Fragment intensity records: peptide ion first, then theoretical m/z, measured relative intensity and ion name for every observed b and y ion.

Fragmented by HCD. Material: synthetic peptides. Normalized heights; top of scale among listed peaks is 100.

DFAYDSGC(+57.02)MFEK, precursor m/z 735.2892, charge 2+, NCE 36
m/z:147.113 | rel:11 | annotation:y1
m/z:263.103 | rel:100 | annotation:b2
m/z:276.155 | rel:10 | annotation:y2
m/z:334.140 | rel:22 | annotation:b3
m/z:423.224 | rel:23 | annotation:y3
m/z:554.264 | rel:15 | annotation:y4
m/z:714.295 | rel:7 | annotation:y5
m/z:771.316 | rel:13 | annotation:y6
m/z:858.348 | rel:26 | annotation:y7
m/z:973.375 | rel:29 | annotation:y8
m/z:1136.439 | rel:15 | annotation:y9
m/z:1207.476 | rel:8 | annotation:y10

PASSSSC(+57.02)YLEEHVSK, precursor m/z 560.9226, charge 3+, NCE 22
m/z:147.113 | rel:10 | annotation:y1
m/z:169.097 | rel:35 | annotation:b2
m/z:234.145 | rel:20 | annotation:y2
m/z:256.129 | rel:7 | annotation:b3
m/z:300.161 | rel:6 | annotation:y5²⁺
m/z:333.213 | rel:5 | annotation:y3
m/z:364.682 | rel:4 | annotation:y6²⁺
m/z:421.224 | rel:14 | annotation:y7²⁺
m/z:470.272 | rel:10 | annotation:y4
m/z:502.756 | rel:10 | annotation:y8²⁺
m/z:517.225 | rel:5 | annotation:b6
m/z:582.771 | rel:7 | annotation:y9²⁺
m/z:599.315 | rel:17 | annotation:y5
m/z:626.287 | rel:12 | annotation:y10²⁺
m/z:669.803 | rel:9 | annotation:y11²⁺
m/z:674.777 | rel:7 | annotation:b12²⁺
m/z:677.256 | rel:19 | annotation:b7
m/z:713.319 | rel:14 | annotation:y12²⁺
m/z:724.312 | rel:18 | annotation:b13²⁺
m/z:728.357 | rel:47 | annotation:y6
m/z:756.835 | rel:100 | annotation:y13²⁺
m/z:767.828 | rel:10 | annotation:b14²⁺
m/z:792.354 | rel:39 | annotation:y14²⁺
m/z:840.319 | rel:17 | annotation:b8
m/z:841.441 | rel:24 | annotation:y7
m/z:1004.505 | rel:11 | annotation:y8

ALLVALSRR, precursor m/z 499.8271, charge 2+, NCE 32
m/z:175.119 | rel:81 | annotation:y1
m/z:185.128 | rel:100 | annotation:b2
m/z:266.172 | rel:3 | annotation:y4²⁺
m/z:298.213 | rel:90 | annotation:b3
m/z:301.690 | rel:11 | annotation:y5²⁺
m/z:331.220 | rel:5 | annotation:y2
m/z:351.224 | rel:30 | annotation:y6²⁺
m/z:397.281 | rel:16 | annotation:b4
m/z:407.767 | rel:92 | annotation:y7²⁺
m/z:418.252 | rel:16 | annotation:y3
m/z:464.309 | rel:27 | annotation:y8²⁺
m/z:468.318 | rel:12 | annotation:b5
m/z:531.336 | rel:23 | annotation:y4
m/z:581.402 | rel:3 | annotation:b6
m/z:602.373 | rel:64 | annotation:y5
m/z:668.434 | rel:2 | annotation:b7
m/z:701.442 | rel:39 | annotation:y6
m/z:814.526 | rel:19 | annotation:y7
m/z:824.535 | rel:28 | annotation:b8

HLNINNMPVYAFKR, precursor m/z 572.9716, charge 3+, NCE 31
m/z:175.119 | rel:8 | annotation:y1
m/z:225.645 | rel:5 | annotation:y3²⁺
m/z:239.642 | rel:1 | annotation:b4²⁺
m/z:251.150 | rel:10 | annotation:b2
m/z:261.163 | rel:1 | annotation:y4²⁺
m/z:296.664 | rel:5 | annotation:b5²⁺
m/z:303.214 | rel:2 | annotation:y2
m/z:342.695 | rel:6 | annotation:y5²⁺
m/z:353.685 | rel:22 | annotation:b6²⁺
m/z:365.193 | rel:10 | annotation:b3
m/z:392.229 | rel:1 | annotation:y6²⁺
m/z:419.205 | rel:5 | annotation:b7²⁺
m/z:440.756 | rel:28 | annotation:y7²⁺
m/z:450.282 | rel:8 | annotation:y3
m/z:467.732 | rel:1 | annotation:b8²⁺
m/z:478.277 | rel:12 | annotation:b4
m/z:506.276 | rel:2 | annotation:y8²⁺
m/z:517.266 | rel:1 | annotation:b9²⁺
m/z:521.319 | rel:14 | annotation:y4
m/z:563.297 | rel:1 | annotation:y9²⁺
m/z:592.320 | rel:21 | annotation:b5
m/z:620.319 | rel:1 | annotation:y10²⁺
m/z:676.861 | rel:1 | annotation:y11²⁺
m/z:684.383 | rel:39 | annotation:y5
m/z:706.363 | rel:71 | annotation:b6
m/z:733.882 | rel:2 | annotation:y12²⁺
m/z:783.451 | rel:15 | annotation:y6
m/z:790.424 | rel:1 | annotation:y13²⁺
m/z:837.404 | rel:19 | annotation:b7
m/z:880.504 | rel:100 | annotation:y7
m/z:1011.544 | rel:3 | annotation:y8
m/z:1033.525 | rel:3 | annotation:b9
m/z:1125.587 | rel:1 | annotation:y9
m/z:1239.630 | rel:1 | annotation:y10

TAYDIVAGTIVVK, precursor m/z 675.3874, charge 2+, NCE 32
m/z:147.113 | rel:11 | annotation:y1
m/z:173.092 | rel:58 | annotation:b2
m/z:246.181 | rel:13 | annotation:y2
m/z:336.155 | rel:10 | annotation:b3
m/z:345.250 | rel:17 | annotation:y3
m/z:451.182 | rel:48 | annotation:b4
m/z:458.334 | rel:6 | annotation:y4
m/z:559.381 | rel:5 | annotation:y5
m/z:564.266 | rel:12 | annotation:b5
m/z:616.403 | rel:45 | annotation:y6
m/z:663.335 | rel:4 | annotation:b6
m/z:687.440 | rel:84 | annotation:y7
m/z:734.372 | rel:2 | annotation:b7
m/z:786.508 | rel:100 | annotation:y8
m/z:899.592 | rel:32 | annotation:y9
m/z:1014.619 | rel:43 | annotation:y10
m/z:1177.683 | rel:32 | annotation:y11
m/z:1248.720 | rel:2 | annotation:y12

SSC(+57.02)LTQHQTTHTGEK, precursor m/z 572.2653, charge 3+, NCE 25
m/z:147.113 | rel:3 | annotation:y1
m/z:175.071 | rel:26 | annotation:b2
m/z:335.102 | rel:11 | annotation:b3
m/z:434.225 | rel:4 | annotation:y4
m/z:448.186 | rel:3 | annotation:b4
m/z:451.222 | rel:4 | annotation:y8²⁺
m/z:519.752 | rel:15 | annotation:y9²⁺
m/z:571.283 | rel:5 | annotation:y5
m/z:583.781 | rel:5 | annotation:y10²⁺
m/z:634.305 | rel:63 | annotation:y11²⁺
m/z:672.331 | rel:3 | annotation:y6
m/z:690.847 | rel:64 | annotation:y12²⁺
m/z:770.862 | rel:100 | annotation:y13²⁺
m/z:773.379 | rel:6 | annotation:y7
m/z:784.842 | rel:8 | annotation:b14²⁺
m/z:814.378 | rel:18 | annotation:y14²⁺
m/z:901.437 | rel:4 | annotation:y8

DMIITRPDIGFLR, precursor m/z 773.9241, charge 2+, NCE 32
m/z:175.119 | rel:36 | annotation:y1
m/z:247.075 | rel:32 | annotation:b2
m/z:288.203 | rel:3 | annotation:y2
m/z:360.159 | rel:29 | annotation:b3
m/z:435.271 | rel:2 | annotation:y3
m/z:473.243 | rel:4 | annotation:b4
m/z:487.283 | rel:2 | annotation:y8²⁺
m/z:492.293 | rel:3 | annotation:y4
m/z:537.806 | rel:4 | annotation:y9²⁺
m/z:556.792 | rel:1 | annotation:b10²⁺
m/z:594.348 | rel:4 | annotation:y10²⁺
m/z:605.377 | rel:87 | annotation:y5
m/z:650.890 | rel:4 | annotation:y11²⁺
m/z:716.411 | rel:100 | annotation:y12²⁺
m/z:730.392 | rel:13 | annotation:b6
m/z:817.457 | rel:36 | annotation:y7
m/z:827.444 | rel:6 | annotation:b7
m/z:942.471 | rel:69 | annotation:b8
m/z:973.558 | rel:2 | annotation:y8
m/z:1055.555 | rel:3 | annotation:b9
m/z:1074.605 | rel:2 | annotation:y9
m/z:1112.577 | rel:9 | annotation:b10
m/z:1259.645 | rel:11 | annotation:b11
m/z:1372.729 | rel:11 | annotation:b12

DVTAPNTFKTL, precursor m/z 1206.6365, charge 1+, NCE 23
m/z:508.313 | rel:9 | annotation:y4
m/z:598.283 | rel:9 | annotation:b6
m/z:609.361 | rel:11 | annotation:y5
m/z:820.456 | rel:100 | annotation:y7
m/z:846.399 | rel:25 | annotation:b8
m/z:891.493 | rel:20 | annotation:y8
m/z:974.494 | rel:19 | annotation:b9
m/z:992.541 | rel:18 | annotation:y9
m/z:1075.542 | rel:57 | annotation:b10
m/z:1091.609 | rel:17 | annotation:y10

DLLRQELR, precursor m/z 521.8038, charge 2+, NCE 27
m/z:175.119 | rel:18 | annotation:y1
m/z:229.118 | rel:8 | annotation:b2
m/z:288.203 | rel:80 | annotation:y2
m/z:342.202 | rel:1 | annotation:b3
m/z:378.206 | rel:1 | annotation:b6²⁺
m/z:407.748 | rel:3 | annotation:y6²⁺
m/z:417.246 | rel:2 | annotation:y3
m/z:434.748 | rel:1 | annotation:b7²⁺
m/z:464.290 | rel:100 | annotation:y7²⁺
m/z:498.303 | rel:4 | annotation:b4
m/z:545.304 | rel:8 | annotation:y4
m/z:626.362 | rel:2 | annotation:b5
m/z:755.405 | rel:73 | annotation:b6
m/z:868.489 | rel:16 | annotation:b7

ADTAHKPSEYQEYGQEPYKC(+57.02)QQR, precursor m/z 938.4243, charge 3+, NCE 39
m/z:175.119 | rel:20 | annotation:y1
m/z:187.071 | rel:13 | annotation:b2
m/z:288.119 | rel:15 | annotation:b3
m/z:303.178 | rel:8 | annotation:y2
m/z:359.156 | rel:4 | annotation:b4
m/z:360.185 | rel:3 | annotation:y5²⁺
m/z:431.236 | rel:10 | annotation:y3
m/z:469.222 | rel:11 | annotation:b9²⁺
m/z:490.243 | rel:10 | annotation:y7²⁺
m/z:496.215 | rel:30 | annotation:b5
m/z:591.267 | rel:34 | annotation:y4
m/z:624.310 | rel:21 | annotation:b6
m/z:719.362 | rel:20 | annotation:y5
m/z:721.363 | rel:6 | annotation:b7
m/z:882.425 | rel:17 | annotation:y6
m/z:937.437 | rel:4 | annotation:b9
m/z:979.478 | rel:100 | annotation:y7
m/z:1095.481 | rel:4 | annotation:y17²⁺
m/z:1108.520 | rel:17 | annotation:y8
m/z:1236.579 | rel:7 | annotation:y9
m/z:1293.600 | rel:25 | annotation:y10
m/z:1456.664 | rel:12 | annotation:y11

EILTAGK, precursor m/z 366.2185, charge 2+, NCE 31
m/z:147.113 | rel:75 | annotation:y1
m/z:204.134 | rel:100 | annotation:y2
m/z:243.134 | rel:15 | annotation:b2
m/z:275.171 | rel:82 | annotation:y3
m/z:376.219 | rel:99 | annotation:y4
m/z:489.303 | rel:64 | annotation:y5